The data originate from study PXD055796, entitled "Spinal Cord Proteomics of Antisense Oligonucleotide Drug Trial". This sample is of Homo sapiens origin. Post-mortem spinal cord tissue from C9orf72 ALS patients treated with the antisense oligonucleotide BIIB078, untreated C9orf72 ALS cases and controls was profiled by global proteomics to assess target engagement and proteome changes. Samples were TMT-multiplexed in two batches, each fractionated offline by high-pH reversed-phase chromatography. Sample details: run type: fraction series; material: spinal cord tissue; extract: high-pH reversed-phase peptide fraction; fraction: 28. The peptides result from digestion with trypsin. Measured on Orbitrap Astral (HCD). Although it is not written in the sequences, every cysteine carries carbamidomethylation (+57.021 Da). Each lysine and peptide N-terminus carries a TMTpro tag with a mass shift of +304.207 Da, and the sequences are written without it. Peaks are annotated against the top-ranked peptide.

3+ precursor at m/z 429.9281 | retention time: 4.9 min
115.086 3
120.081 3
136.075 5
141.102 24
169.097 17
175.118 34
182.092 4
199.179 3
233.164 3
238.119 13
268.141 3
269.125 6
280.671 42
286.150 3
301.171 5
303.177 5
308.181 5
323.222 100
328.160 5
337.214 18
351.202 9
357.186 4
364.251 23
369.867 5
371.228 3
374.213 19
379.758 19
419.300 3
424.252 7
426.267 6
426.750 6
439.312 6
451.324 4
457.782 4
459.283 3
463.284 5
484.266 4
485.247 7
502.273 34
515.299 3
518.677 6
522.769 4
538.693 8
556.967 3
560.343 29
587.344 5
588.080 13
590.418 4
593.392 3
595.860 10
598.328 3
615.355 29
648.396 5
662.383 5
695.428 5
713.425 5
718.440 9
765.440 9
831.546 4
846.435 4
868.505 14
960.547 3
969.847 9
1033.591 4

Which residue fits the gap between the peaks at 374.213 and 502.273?
Delta = 128.060; match: glutamine (Q) (residue mass 128.059).

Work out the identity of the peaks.
y1 (175.118); y4 (502.273); y5 (615.355); b3 (560.343); y3 (374.213); y8-H2O (868.505); y4-NH3 (485.247); prec-NH3 3+ (424.252); internal LIQA (426.267); y2 (303.177); internal QAQ (328.160); y5 2+ (308.181); y3-NH3 (357.186); y5-NH3 (598.328); y2-NH3 (286.150)

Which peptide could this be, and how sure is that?
1. PASLIQAQR | confident, 99%